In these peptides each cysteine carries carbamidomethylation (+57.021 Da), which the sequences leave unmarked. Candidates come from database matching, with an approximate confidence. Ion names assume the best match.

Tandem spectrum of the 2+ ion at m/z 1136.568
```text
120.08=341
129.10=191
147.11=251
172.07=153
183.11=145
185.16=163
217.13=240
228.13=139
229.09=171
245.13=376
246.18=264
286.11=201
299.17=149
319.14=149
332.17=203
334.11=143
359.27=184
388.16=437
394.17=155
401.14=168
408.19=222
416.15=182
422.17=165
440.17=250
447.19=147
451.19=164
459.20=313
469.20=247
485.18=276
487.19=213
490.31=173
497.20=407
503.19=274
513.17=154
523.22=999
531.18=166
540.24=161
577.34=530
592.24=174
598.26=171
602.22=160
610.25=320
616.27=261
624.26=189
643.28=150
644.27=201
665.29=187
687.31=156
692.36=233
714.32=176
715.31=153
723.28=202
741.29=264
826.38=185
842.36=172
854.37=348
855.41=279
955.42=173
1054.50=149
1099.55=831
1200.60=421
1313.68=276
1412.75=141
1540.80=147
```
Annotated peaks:
120.08 immonium F
129.10 y1-H2O
147.11 y1
228.13 internal GAV
229.09 internal GGN
246.18 y2
286.11 internal GGNG
299.17 internal AGAV
319.14 internal NGF
332.17 internal SML
334.11 internal DSM
359.27 y3
408.19 internal PFY
440.17 b5-NH3
447.19 internal DSML
490.31 y4
497.20 b6-NH3
523.22 internal PFYD
577.34 y5
610.25 internal PFYDS
643.28 b7-H2O
644.27 b7-NH3
692.36 y6
714.32 b8-H2O
715.31 b8-NH3
741.29 internal PFYDSM
1099.55 y9
1200.60 y10
1313.68 y11
1412.75 y12
1540.80 y14
What it could be:
1. LDGGNGFAGAVITPFYDSMLVK (prob. 0.99)
Elemental formula: C104H158N24O31S
Monoisotopic mass: 2271.1246 Da
Matched intensity: 55%
Bonds covered: 11 of 21
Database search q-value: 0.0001
Protein's organism: Neurospora crassa
Observed mass: 2271.121 Da

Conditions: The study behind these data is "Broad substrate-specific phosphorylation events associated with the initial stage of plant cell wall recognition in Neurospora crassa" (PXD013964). The sample derives from Neurospora crassa. The sample: strain: FGSC 2489; genotype: wild type; medium: Vogel's salts, pre-grown on 2% sucrose; treatment: glucomannodextrins; dose: 2 mM; time: 2 minute. Cleavage enzyme: trypsin. Spectrometer: Q Exactive.